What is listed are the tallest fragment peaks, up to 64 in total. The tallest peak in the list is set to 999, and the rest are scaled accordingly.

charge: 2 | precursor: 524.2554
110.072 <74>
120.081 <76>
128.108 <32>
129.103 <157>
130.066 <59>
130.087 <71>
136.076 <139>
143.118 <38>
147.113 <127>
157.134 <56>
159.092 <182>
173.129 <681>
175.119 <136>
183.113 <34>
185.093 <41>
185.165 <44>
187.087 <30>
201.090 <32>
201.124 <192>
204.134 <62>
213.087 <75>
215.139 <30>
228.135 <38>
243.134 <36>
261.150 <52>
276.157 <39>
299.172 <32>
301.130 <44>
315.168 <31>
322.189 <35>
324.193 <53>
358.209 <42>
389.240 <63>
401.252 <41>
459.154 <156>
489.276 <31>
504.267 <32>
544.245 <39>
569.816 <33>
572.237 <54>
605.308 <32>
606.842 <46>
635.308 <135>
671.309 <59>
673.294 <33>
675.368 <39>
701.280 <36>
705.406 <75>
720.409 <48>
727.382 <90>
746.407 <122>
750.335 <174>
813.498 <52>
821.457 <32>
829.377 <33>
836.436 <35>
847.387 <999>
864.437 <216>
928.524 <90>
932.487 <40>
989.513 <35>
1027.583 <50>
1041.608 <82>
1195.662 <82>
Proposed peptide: TVPDMDIEK - 0.99
Modified residues: none | Chemical formula: C44H74N10O17S | Precursor mass error: +0.8 ppm | Bonds covered: 7 of 8 | Source protein: Peptidase M20 dimerisation domain-containing protein (SMACR_06937, A0A8S8ZS56) | Location: 400-408 | Protein's organism: Sordaria macrospora
Ion assignments: 129.10 -> y1-H2O, 130.09 -> y1-NH3, 147.11 -> y1, 173.13 -> a2, 183.11 -> b2-H2O, 185.09 -> int PD-CO, 201.12 -> b2, 213.09 -> int PD, 215.14 -> int IE-CO, 243.13 -> int IE, 276.16 -> y2, 389.24 -> y3, 459.15 -> int PDMD, 504.27 -> y4, 544.25 -> b5, 572.24 -> int PDMDI, 635.31 -> y5, 701.28 -> int PDMDIE, 750.34 -> y6, 829.38 -> y7-H2O, 847.39 -> y7

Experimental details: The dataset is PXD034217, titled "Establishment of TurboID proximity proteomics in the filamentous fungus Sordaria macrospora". Species sampled: Sordaria macrospora. The sample: material: mycelium; medium: Sordaria Westergaard's medium with 50 nM biotin and 40 mg/L arginine; time: 4 days growth; treatment: biotin boost 10 µM, 30 min; extract: biotin affinity purification (Strep-Tactin). Cleaved with trypsin. Run on Q Exactive HF. Fragment peaks have been charge-reduced to 1+ wherever their charge could be determined.